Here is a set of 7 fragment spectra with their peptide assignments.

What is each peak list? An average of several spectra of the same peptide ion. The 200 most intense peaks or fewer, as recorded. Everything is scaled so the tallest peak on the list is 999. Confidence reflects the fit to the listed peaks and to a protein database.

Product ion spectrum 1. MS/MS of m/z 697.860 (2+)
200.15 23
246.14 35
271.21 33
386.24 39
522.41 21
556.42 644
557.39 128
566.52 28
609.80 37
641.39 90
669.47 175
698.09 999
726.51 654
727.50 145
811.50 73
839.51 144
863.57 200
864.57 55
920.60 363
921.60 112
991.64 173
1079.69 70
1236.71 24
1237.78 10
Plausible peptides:
#1 ASSASAGHGLPGNLR (high)
Calculated monoisotopic mass: 1393.7062 Da
Source protein: Anthocyanidin 3-O-glucosyltransferase (BZ1, P16166)
Species: Zea mays
Assignments:
b3+: 246.14
y2-NH3+: 271.21
b5-H2O+: 386.24
y5+: 556.42
y5+ M+1: 557.39
y12-H2O++: 566.52
y13-H2O++: 609.80
a8+: 641.39
y6+: 669.47
y7+: 726.51
y7+ M+1: 727.50
a10+: 811.50
b10+: 839.51
y8+: 863.57
y8+ M+1: 864.57
y9+: 920.60
y9+ M+1: 921.60
y10+: 991.64
a13+: 1079.69
y13+: 1236.71
y13+ M+1: 1237.78

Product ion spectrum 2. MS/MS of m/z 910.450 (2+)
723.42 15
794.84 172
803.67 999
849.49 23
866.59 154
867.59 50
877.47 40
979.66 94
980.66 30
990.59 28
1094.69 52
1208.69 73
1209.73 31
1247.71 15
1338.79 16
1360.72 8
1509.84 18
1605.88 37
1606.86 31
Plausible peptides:
#1 DVPGNENDLHLQELAR (fairly high)
Calculated monoisotopic mass: 1818.8860 Da
Assignments:
y14-H2O++ or y14-NH3++: 794.84
y14++: 803.67
y7-NH3+: 849.49
y7+: 866.59
y7+ M+1: 867.59
y8+: 979.66
y8+ M+1: 980.66
y9+: 1094.69
y10+: 1208.69
y10+ M+1: 1209.73
y14+: 1605.88
y14+ M+1: 1606.86

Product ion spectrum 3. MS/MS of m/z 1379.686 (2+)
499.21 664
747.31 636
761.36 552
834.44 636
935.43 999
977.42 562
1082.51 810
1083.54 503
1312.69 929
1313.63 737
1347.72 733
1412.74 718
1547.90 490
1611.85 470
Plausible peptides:
#1 DAAALAM[+15.9949]SDLATSIVTEFTSLAGIM[+15.9949]AR (fairly high)
Calculated monoisotopic mass: 2757.3565 Da
Assignments:
b8+ or y7+: 747.31
y8+: 834.44
y9+: 935.43
y10+: 1082.51
y10+ M+1: 1083.54
y12+: 1312.69
y12+ M+1: 1313.63
b14+: 1347.72
b16+: 1547.90
y15+: 1611.85

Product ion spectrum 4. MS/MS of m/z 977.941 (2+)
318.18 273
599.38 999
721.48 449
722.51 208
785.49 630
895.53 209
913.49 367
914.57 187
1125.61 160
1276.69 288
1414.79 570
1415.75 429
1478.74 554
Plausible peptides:
#1 EAYLSDSEFQSVFGM[+15.9949]TK (fairly high)
Calculated monoisotopic mass: 1953.8666 Da
Assignments:
y5+: 599.38
y7+: 785.49
b8+ or y8-H2O+: 895.53
y8+: 913.49
y8+ M+1: 914.57
y11+: 1276.69
y13+: 1478.74

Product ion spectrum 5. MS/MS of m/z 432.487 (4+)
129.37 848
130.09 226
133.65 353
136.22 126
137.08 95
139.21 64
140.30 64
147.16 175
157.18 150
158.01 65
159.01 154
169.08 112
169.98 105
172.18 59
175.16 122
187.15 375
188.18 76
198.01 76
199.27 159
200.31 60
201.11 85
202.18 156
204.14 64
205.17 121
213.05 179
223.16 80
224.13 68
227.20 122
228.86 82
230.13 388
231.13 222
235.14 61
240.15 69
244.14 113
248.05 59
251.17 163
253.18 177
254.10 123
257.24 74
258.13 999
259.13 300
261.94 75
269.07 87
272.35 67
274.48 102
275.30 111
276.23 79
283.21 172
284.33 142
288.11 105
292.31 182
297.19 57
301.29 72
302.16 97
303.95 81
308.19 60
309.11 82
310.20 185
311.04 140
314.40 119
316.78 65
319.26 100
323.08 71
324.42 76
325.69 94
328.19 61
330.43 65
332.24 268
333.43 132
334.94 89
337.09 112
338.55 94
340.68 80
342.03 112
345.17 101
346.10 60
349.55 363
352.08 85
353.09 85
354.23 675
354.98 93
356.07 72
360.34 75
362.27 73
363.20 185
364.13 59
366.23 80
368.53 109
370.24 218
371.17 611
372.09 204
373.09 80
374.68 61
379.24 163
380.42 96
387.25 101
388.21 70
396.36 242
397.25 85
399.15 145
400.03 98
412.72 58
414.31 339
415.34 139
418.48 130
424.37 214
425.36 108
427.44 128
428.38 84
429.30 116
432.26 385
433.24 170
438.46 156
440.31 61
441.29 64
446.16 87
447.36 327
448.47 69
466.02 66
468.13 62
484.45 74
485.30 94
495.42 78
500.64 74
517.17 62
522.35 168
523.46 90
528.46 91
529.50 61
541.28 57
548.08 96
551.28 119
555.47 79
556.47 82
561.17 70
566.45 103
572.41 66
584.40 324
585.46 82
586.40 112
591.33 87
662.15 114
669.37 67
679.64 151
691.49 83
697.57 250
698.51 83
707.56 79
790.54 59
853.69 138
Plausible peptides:
#1 AWLLDQFGVLHDGKK (high)
Calculated monoisotopic mass: 1725.9202 Da
Assignments:
y1+: 147.16
imm(W): 159.01
a2+: 230.13
b2+: 258.13
y2+: 275.30
y3+: 332.24
y6++: 349.55
b3+: 371.17
b3+ M+1: 372.09
y8++: 427.44
y4+: 447.36
y4+ M+1: 448.47
b4+: 484.45
y5+: 584.40
y5+ M+1: 585.46
y6+: 697.57

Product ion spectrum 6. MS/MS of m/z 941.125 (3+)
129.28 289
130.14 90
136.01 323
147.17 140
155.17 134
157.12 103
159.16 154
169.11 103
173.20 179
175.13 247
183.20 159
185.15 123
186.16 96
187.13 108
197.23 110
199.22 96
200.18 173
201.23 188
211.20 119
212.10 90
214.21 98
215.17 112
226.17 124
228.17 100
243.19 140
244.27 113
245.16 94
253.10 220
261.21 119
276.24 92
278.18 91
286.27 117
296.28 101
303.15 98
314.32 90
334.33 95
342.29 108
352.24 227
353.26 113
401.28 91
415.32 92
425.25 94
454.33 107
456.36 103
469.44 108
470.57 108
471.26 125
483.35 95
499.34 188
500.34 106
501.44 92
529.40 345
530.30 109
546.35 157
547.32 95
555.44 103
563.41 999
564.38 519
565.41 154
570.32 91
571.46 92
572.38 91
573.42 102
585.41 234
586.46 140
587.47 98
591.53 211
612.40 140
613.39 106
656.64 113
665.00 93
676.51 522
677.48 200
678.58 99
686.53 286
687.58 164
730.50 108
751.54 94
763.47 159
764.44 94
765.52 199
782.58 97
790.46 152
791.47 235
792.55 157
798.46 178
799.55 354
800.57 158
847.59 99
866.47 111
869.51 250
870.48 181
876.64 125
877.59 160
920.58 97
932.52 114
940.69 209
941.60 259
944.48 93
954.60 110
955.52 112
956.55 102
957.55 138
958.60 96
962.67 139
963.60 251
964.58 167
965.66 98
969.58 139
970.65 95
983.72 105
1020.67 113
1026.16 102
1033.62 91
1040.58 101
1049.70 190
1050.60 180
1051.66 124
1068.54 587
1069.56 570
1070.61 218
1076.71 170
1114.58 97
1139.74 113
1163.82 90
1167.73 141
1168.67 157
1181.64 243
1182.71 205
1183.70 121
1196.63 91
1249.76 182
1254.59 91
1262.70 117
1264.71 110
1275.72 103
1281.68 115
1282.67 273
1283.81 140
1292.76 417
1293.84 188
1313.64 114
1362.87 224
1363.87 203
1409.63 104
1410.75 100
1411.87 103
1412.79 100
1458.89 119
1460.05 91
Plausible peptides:
#1 DHVFLGEAAQ[+0.9840]IMVQNVNYDIPYQR (fairly high)
#2 DHVFLGEAAQIMVQNVN[+0.9840]YDIPYQR (very low)
Calculated monoisotopic mass: 2820.3541 Da
Assignments for the leading candidate:
imm(Y): 136.01
y1+: 175.13
b2+: 253.10
y2-NH3+: 286.27
y2+: 303.15
b3+: 352.24
b4+: 499.34
y4-NH3+: 546.35
y4+: 563.41
b5+: 612.40
y5+: 676.51
y5+ M+1: 677.48
y6+: 791.47
b7+: 798.46
b8+: 869.51
y7+: 954.60
y8+: 1068.54
y9+: 1167.73
y10-NH3+: 1264.71
y10+: 1281.68
b12+: 1313.64

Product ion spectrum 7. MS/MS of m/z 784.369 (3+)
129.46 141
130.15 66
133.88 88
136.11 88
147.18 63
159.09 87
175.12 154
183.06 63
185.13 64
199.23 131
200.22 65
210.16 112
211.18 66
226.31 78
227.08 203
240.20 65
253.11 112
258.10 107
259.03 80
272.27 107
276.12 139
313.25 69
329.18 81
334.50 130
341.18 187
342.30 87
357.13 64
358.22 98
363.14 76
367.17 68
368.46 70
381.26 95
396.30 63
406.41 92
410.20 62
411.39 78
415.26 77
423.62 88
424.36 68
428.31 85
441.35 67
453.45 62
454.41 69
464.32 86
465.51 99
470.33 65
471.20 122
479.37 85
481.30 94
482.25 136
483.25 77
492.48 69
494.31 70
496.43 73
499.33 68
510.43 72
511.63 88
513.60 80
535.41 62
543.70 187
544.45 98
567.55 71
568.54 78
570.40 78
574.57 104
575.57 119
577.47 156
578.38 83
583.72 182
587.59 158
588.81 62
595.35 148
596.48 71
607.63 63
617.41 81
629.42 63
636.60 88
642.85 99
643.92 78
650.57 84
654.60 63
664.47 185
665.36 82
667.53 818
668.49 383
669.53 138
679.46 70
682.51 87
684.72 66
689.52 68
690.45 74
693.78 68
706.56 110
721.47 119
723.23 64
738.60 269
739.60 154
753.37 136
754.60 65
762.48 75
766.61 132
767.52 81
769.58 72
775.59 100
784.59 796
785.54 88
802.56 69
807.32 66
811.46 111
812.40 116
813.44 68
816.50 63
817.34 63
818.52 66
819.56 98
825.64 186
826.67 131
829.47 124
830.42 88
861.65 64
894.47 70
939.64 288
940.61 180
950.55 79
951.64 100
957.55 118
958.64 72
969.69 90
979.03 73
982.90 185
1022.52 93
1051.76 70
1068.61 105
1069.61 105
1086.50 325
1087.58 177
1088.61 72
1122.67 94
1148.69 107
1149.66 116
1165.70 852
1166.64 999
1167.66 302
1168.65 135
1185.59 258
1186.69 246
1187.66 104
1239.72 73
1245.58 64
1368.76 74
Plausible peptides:
#1 DHQTLSM[+15.9949]QEVPEN[+0.9840]SAPGQLPR (fairly high)
Calculated monoisotopic mass: 2350.0859 Da
Assignments:
y1+: 175.12
b2+: 253.11
y2+: 272.27
y6++: 334.50
b3+: 381.26
b4-H2O+: 464.32
b8++: 479.37
b4+: 482.25
y10++: 535.41
y5+: 570.40
b5+: 595.35
b5+ M+1: 596.48
b6-H2O+: 664.47
b6-H2O+ M+1: 665.36
y6+: 667.53
y6+ M+1: 668.49
b6+: 682.51
b12++: 706.56
y7-NH3+: 721.47
y7+: 738.60
y7+ M+1: 739.60
b7-H2O+: 811.46
b7-NH3+: 812.40
b7-NH3+ M+1: 813.44
y8+: 825.64
b7+: 829.47
b8+: 957.55
b8+ M+1: 958.64
y10+: 1069.61
b9+: 1086.50
b9+ M+1: 1087.58
y11+: 1166.64
y11+ M+1: 1167.66
b10+: 1185.59

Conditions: This one is from Zea mays. These are HCD spectra. Low-resolution MS/MS; allow 0.5 m/z on fragment masses.